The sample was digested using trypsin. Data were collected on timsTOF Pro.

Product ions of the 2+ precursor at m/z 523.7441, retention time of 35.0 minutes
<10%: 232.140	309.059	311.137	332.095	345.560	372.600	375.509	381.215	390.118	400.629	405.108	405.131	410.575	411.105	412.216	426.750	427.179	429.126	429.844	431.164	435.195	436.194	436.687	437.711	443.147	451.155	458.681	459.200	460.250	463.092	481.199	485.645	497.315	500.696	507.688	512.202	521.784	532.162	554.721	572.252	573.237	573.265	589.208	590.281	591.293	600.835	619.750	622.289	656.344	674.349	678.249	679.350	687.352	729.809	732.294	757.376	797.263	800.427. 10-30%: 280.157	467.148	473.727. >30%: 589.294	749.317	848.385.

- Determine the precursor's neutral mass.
  1045.474 Da; that is (m/z − 1.00728) times 2.

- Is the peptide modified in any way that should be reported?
  Yes. Modification list: carbamidomethylation on C4.

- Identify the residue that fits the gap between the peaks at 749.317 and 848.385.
  The interval measures 99.068 and matches valine (V), residue mass 99.068.

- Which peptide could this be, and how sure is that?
  1. TPVC(+57.02)EDIGR: 99%

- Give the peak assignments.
  y2 at 232.140, int(C(+57.02)ED) at 405.108, y4 at 460.250, y5 at 589.294, y6-NH3 at 732.294, y6 at 749.317, y7 at 848.385

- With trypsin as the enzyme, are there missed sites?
  No site was missed.

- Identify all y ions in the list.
  y2, y4, y5, y6 and y7.

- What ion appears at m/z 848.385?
  The ion y7 accounts for m/z 848.385: the last 7 residues (VCEDIGR), charge 1+.

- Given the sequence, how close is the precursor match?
  Calc. m/z 523.7504, error -12.0 ppm.